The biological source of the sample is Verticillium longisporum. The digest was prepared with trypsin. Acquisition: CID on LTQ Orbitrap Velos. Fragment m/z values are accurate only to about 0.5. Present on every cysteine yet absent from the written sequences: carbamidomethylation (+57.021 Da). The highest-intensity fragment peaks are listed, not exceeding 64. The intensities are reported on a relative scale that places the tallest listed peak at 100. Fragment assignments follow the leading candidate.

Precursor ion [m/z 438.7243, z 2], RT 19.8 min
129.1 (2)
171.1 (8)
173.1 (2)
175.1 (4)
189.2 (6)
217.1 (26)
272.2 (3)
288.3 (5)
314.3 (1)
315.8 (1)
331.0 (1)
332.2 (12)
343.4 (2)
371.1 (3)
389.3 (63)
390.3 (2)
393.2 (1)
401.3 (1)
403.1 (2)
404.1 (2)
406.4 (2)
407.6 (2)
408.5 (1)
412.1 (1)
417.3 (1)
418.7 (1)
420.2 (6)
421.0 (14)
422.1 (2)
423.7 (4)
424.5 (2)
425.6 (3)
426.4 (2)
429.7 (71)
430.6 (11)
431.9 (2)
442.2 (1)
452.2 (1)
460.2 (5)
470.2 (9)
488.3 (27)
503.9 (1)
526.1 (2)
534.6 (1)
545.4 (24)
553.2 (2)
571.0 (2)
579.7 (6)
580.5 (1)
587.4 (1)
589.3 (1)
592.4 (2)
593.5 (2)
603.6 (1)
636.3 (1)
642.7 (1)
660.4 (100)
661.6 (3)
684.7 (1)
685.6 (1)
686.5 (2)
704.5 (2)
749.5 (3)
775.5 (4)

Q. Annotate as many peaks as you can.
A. 660.4 (y6+), 429.7 (prec-H2O++), 389.3 (y3+), 488.3 (b5+ or y4+), 217.1 (b2+), 545.4 (y5+), 332.2 (b3+), 470.2 (b5-H2O+), 189.2 (a2+), 288.3 (y2+), 175.1 (y1+), 775.5 (y7+), 661.6 (y6+ iso1), 390.3 (y3+ iso1)

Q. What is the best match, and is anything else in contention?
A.
- TDDGVTLR (almost certain, 99%)